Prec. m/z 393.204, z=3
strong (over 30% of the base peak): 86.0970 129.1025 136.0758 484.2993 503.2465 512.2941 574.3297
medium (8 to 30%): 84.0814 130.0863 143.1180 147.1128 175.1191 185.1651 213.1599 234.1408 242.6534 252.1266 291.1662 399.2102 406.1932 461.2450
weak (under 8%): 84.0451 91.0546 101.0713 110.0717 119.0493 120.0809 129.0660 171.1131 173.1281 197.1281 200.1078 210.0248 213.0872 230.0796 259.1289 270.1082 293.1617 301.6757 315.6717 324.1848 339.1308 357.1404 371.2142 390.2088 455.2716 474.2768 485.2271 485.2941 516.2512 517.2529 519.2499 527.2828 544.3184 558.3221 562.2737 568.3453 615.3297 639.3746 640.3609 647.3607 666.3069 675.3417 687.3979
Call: GRGQIYPDGSK (very high)
PTMs: none; Calculated mass: 1176.5887 Da; Measured neutral mass: 1176.590 Da
Fragment ions:
mz,ion
136.0758,Imm-Y
86.0970,Imm-L/I
503.2465,y5+
512.2941,b5+
129.1025,y1-H2O+
484.2993,a5+
399.2102,b4+
291.1662,y3+
84.0814,Imm-K-NH3
147.1128,y1+
252.1266,y5++
406.1932,y4+
130.0863,y1-NH3+
84.0451,Imm-Q-NH3
357.1404,int(PDGS)
213.0872,int(PD)
371.2142,a4+
270.1082,int(PDG)
101.0713,Imm-Q
666.3069,y6+
455.2716,int(RGQI)
516.2512,b10++
200.1078,b4++

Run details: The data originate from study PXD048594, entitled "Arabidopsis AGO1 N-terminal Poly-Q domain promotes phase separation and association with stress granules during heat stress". This sample is of Arabidopsis thaliana origin. Sample details: material: seedlings, GFP immunoprecipitate. The enzyme used for digestion was trypsin. Recorded on Q Exactive Plus.